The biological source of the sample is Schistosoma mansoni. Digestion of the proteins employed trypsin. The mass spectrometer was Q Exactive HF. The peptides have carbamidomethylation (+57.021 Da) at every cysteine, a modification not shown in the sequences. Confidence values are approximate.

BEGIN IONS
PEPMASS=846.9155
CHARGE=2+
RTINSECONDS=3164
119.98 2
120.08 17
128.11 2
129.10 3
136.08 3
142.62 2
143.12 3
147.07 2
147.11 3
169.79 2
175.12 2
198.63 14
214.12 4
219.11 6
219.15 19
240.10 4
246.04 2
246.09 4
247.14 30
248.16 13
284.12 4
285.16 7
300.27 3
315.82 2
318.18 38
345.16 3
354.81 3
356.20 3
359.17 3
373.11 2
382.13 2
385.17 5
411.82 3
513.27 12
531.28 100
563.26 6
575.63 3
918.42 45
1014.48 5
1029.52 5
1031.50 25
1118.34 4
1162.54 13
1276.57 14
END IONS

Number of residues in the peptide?
16 amino acid residues.

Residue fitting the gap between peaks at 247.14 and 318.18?
The gap equals 71.04 and corresponds to alanine (A), which has a residue mass of 71.04.

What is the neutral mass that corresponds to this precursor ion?
The expression (m/z − 1.00728) × 2 evaluates to 1691.816 Da.

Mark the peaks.
147.11 is y(1), 248.16 is y(2), 531.28 is y(5), 918.42 is y(9), 1031.50 is y(10), 1276.57 is y(12), 247.14 is b(2), 318.18 is b(3), 129.10 is y(1)-18, 513.27 is y(5)-18, 1014.48 is y(10)-17, 219.15 is a(2), 214.12 is internal-VN, 219.11 is internal-FA, 246.09 is internal-NM, 284.12 is internal-EPG, 285.16 is internal-AVN, 345.16 is internal-VNM, 359.17 is internal-NMI, 385.17 is internal-PGET, 120.08 is imm F

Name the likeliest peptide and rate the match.
VFAVNMIGNSEPGETK
Conf.: secure

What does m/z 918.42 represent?
The peak at m/z 918.42 comes from y(9), that is, the last 9 residues (GNSEPGETK), charge 1+.